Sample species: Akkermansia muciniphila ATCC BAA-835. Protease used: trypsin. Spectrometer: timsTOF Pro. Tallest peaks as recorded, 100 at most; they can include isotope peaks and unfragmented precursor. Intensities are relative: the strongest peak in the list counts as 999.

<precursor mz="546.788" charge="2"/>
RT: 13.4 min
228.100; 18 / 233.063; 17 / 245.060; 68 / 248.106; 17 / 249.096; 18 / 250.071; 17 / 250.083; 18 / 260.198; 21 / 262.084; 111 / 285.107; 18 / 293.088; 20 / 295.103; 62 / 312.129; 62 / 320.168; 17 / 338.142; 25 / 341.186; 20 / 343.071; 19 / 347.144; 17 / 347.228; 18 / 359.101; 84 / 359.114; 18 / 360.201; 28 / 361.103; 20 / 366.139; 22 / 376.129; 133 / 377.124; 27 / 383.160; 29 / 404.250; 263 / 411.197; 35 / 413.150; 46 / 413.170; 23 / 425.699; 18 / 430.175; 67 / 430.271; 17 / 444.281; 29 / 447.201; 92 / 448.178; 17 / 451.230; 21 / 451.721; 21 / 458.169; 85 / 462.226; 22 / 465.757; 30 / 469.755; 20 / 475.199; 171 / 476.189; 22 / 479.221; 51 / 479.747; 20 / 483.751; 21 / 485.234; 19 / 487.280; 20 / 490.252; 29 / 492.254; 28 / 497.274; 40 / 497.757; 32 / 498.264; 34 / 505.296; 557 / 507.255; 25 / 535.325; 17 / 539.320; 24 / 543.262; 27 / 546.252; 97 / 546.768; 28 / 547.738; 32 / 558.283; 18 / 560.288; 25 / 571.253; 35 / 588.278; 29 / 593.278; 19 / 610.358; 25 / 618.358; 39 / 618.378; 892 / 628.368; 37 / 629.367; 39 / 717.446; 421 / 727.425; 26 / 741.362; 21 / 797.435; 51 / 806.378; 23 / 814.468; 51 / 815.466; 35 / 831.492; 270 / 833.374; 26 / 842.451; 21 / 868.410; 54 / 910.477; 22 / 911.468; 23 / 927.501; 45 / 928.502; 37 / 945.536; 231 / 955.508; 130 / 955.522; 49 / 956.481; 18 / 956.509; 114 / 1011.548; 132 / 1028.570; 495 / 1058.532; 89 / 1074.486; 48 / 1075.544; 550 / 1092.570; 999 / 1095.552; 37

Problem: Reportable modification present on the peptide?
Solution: Yes, namely oxidation on M1.

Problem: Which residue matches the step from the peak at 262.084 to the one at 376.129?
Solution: The spacing of 114.045 matches asparagine (N), whose residue mass is 114.043.

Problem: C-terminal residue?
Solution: Lysine (K)

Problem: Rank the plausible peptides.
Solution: M[Oxidation]NNVLTGSLK
Certainty: 99%

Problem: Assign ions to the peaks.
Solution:
- 245.06: b2-NH3
- 260.20: y2
- 262.08: b2
- 312.13: b3-CH4SO
- 347.23: y3
- 359.10: b3-NH3
- 376.13: b3
- 404.25: y4
- 411.20: b4-CH4SO
- 447.20: a4
- 458.17: b4-NH3
- 475.20: b4
- 487.28: y5-H2O
- 505.30: y5
- 560.29: a5
- 571.25: b5-NH3
- 588.28: b5
- 618.38: y6
- 717.45: y7
- 814.47: y8-NH3
- 815.47: y8-NH3 isotope
- 831.49: y8
- 833.37: b8
- 945.54: y9
- 1092.57: parent

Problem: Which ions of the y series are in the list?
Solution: y2, y3, y4, y5, y6, y7, y8 and y9.

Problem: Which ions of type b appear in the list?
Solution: b2, b3, b4, b5 and b8.

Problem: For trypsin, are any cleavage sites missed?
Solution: Missed cleavages: none.